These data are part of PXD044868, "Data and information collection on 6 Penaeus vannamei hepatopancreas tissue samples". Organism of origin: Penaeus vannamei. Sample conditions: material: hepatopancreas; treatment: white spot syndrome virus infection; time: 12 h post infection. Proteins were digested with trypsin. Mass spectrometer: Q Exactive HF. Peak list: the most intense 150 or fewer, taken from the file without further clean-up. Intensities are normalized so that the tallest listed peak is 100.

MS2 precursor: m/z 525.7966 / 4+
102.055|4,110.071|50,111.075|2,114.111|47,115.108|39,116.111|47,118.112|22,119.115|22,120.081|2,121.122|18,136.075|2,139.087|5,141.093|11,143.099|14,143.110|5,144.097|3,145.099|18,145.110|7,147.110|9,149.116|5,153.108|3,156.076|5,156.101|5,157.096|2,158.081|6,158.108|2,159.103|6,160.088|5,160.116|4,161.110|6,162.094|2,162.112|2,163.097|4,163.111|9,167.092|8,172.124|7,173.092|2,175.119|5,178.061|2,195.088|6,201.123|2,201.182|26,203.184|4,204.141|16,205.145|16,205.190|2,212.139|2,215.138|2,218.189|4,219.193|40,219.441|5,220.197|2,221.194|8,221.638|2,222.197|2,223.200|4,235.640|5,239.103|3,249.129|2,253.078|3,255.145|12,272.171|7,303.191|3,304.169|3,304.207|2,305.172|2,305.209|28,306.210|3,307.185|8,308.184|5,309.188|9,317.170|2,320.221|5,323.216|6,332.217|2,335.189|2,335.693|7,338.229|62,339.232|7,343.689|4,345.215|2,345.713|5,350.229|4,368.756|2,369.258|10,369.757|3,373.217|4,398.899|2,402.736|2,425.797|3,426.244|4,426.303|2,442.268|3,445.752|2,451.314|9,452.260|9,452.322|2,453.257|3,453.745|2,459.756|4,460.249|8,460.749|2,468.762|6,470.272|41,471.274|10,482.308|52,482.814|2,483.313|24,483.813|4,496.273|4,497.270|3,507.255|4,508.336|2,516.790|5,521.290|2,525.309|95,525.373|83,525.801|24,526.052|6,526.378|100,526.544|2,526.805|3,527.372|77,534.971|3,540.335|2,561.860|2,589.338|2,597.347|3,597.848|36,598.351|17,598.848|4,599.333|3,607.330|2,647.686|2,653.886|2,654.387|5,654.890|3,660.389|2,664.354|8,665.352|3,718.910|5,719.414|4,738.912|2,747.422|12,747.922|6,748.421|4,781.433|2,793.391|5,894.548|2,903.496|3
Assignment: [iTRAQ8plex]-K[iTRAQ8plex]IDNDLEGHPTPR
Probability: 99%
Elemental formula: C77[13C]14H150N26[15N]2O28
Monoisotopic mass: 2099.1585 Da
Precursor mass error: -0.6 ppm
Explained intensity: 34%
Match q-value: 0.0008
Protein: transketolase (C7M84_021151, A0A423SA92)
Protein positions: 102-114
Measured neutral mass: 2099.157 Da
Assigned peaks:
ion	m/z
imm H	110.071
reporter	114.111
reporter	116.111
y4	470.272
reporter	115.108
b5(2+)	597.848
tag ion	305.209
reporter	119.115
reporter	118.112
reporter	121.122
b5(2+) 13C	598.351
b8(2+)	747.422
y2-NH3	255.145
y4 13C	471.274
b1(2+)	369.258
y4-H2O	452.260
y6	664.354
y2	272.171
b8(2+) 13C	747.922
y1	175.119
b7(2+)	718.910
b6(2+)	654.387
y7	793.391
y4(2+)	235.640
b8(2+) 13C2	748.421
b7(2+) 13C	719.414
b5(2+) 13C2	598.848
imm E	102.055
y3	373.217
b6(2+) 13C	654.890
b2(2+)	425.797
y6 13C	665.352
y5(2+)	304.169
b1(2+) 13C	369.757
tag ion 13C	306.210
b8-NH3(2+)	738.912
y5	607.330
prec-H2O(4+)	521.290
b5-NH3(2+)	589.338
b2(2+) 13C	426.303
b4(2+)	540.335
y8(2+)	453.745
imm H 13C	111.075